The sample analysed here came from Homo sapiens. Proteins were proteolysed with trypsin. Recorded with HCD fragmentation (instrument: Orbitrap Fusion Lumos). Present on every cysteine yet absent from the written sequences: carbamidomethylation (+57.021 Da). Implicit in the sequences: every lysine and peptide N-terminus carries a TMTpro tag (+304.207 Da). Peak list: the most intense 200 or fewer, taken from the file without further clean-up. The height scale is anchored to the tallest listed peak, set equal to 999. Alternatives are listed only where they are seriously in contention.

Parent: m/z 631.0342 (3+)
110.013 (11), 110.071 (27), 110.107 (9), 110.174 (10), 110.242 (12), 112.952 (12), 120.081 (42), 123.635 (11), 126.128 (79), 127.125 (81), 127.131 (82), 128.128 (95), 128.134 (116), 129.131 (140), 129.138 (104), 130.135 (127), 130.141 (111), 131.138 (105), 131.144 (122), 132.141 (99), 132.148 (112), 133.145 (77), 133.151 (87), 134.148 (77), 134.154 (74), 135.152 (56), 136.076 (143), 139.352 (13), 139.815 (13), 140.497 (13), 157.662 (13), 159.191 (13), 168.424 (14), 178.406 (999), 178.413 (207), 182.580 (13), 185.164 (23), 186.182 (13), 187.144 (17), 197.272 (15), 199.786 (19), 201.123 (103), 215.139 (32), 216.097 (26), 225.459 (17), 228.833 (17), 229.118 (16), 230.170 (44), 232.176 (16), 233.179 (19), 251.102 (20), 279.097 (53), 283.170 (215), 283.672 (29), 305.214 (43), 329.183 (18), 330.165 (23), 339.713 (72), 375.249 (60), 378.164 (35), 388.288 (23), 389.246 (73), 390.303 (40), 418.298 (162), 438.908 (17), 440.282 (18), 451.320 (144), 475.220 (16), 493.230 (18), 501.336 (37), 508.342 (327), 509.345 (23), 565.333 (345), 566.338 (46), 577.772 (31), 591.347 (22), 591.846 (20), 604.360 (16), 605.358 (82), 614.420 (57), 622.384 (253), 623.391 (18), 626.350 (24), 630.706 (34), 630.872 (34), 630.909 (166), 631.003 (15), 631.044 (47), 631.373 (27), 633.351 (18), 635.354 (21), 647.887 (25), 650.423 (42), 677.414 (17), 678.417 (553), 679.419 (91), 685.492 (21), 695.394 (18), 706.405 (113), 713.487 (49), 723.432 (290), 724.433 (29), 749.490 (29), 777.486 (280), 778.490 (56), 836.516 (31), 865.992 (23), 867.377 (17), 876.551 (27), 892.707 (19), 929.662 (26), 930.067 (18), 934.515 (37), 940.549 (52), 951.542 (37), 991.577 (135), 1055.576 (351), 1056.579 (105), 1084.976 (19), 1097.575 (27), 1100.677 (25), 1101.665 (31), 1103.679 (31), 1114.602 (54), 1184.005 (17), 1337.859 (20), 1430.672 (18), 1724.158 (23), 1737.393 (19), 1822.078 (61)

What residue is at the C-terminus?
Lysine (K)

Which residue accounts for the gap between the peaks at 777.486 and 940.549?
gap=163.063; residue=tyrosine (Y); residue mass=163.063

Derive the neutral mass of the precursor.
Result 1890.081 Da; calc: (m/z − 1.00728) × 3.

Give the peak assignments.
451.320 [y1+ +K], 508.342 [y2+ +G], 622.384 [y3+ +N], 723.432 [y4+ +T], 836.516 [y5+ +I], 951.542 [y6+ +D], 1114.602 [y7+ +Y], 418.298 [b1+ +I], 565.333 [b2+ +M(ox)], 678.417 [b3+ +L], 777.486 [b4+ +V], 940.549 [b5+ +Y], 1055.576 [b6+ +D], 605.358 [y3-NH3+], 706.405 [y4-NH3+], 934.515 [y6-NH3+], 1097.575 [y7-NH3+], 501.336 [b2-CH4SO+], 614.420 [b3-CH4SO+], 713.487 [b4-CH4SO+], 876.551 [b5-CH4SO+], 991.577 [b6-CH4SO+], 390.303 [a1+], 650.423 [a3+], 749.490 [a4+], 187.144 [int. IT-CO], 201.123 [int. DI-CO], 215.139 [int. IT], 216.097 [int. TN], 229.118 [int. DI], 251.102 [int. YD-CO], 279.097 [int. YD], 329.183 [int. ITN], 330.165 [int. DIT], 378.164 [int. VYD], 493.230 [int. YDIT], 136.076 [immonium Y], 305.214 [whole tag], 126.128 [tag reporter], 127.125 [tag reporter], 127.131 [tag reporter], 128.128 [tag reporter], 128.134 [tag reporter], 129.131 [tag reporter], 129.138 [tag reporter], 130.135 [tag reporter], 130.141 [tag reporter], 131.138 [tag reporter], 131.144 [tag reporter], 132.141 [tag reporter], 132.148 [tag reporter], 133.145 [tag reporter], 133.151 [tag reporter], 134.148 [tag reporter], 134.154 [tag reporter], 135.152 [tag reporter], 509.345 [y2+ M+1], 566.338 [b2+ M+1], 623.391 [y3+ M+1], 679.419 [b3+ M+1], 724.433 [y4+ M+1], 778.490 [b4+ M+1], 1056.579 [b6+ M+1]

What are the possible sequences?
IM(ox)LVYDITNGK
Estimated confidence: 0.99

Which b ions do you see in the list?
b1, b2, b3, b4, b5 and b6.

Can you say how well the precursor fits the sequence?
The deviation from the calculated m/z of 631.0333 is +1.4 ppm.

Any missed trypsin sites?
None present.

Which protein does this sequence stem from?
Ras-related protein Rab-10 (RAB10, P61026), residues 85 to 95.